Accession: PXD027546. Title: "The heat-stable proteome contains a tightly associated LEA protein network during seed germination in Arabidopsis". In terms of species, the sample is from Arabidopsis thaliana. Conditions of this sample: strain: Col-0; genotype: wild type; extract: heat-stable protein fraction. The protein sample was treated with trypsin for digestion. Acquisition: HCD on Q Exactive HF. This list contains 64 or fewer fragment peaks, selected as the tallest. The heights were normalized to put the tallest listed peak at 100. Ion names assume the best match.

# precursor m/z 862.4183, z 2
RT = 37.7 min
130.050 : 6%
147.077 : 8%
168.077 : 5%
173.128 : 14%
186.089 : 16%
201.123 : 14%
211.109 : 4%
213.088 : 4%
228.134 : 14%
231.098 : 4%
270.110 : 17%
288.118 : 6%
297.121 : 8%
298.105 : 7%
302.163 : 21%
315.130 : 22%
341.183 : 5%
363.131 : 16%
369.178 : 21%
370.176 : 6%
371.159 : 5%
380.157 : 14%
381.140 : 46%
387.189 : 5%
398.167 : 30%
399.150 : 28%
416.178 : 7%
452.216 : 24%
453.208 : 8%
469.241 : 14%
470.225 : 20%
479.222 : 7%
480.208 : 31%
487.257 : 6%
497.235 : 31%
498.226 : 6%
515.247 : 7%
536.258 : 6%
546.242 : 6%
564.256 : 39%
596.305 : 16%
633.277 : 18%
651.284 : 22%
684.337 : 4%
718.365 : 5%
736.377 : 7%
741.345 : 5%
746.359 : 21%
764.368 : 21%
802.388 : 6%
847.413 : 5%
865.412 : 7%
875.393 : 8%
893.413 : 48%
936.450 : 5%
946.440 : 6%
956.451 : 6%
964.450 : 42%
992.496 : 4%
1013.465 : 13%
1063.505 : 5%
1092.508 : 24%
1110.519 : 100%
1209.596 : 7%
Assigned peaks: y1 +Q = 147.077; y6 = 684.337; y7 +G = 741.345; y10 +GTG = 956.451; y11 +G = 1013.465; y12 +P = 1110.519; y13 +V = 1209.596; b2 +QG = 186.089; b3 +E = 315.130; b4 +T = 416.178; b5 +V = 515.247; y1-NH3 = 130.050; y12-H2O = 1092.508; b2-H2O = 168.077; b3-H2O = 297.121; b3-NH3 = 298.105; b4-H2O = 398.167; b4-NH3 = 399.150; b5-H2O = 497.235; b5-NH3 = 498.226; b6-H2O = 596.305; internal-GET-H2O = 270.110; internal-GET = 288.118; internal-GETV = 387.189
Ranking:
1. QGETVVPGGTGGHSLEAQ: almost certain, 99%
Calculated monoisotopic mass: 1722.8173 Da
Mass error: +2.8 ppm
Bond coverage: 10 of 17
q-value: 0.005
Precursor neutral mass: 1722.822 Da
Termini: one end was not made by the enzyme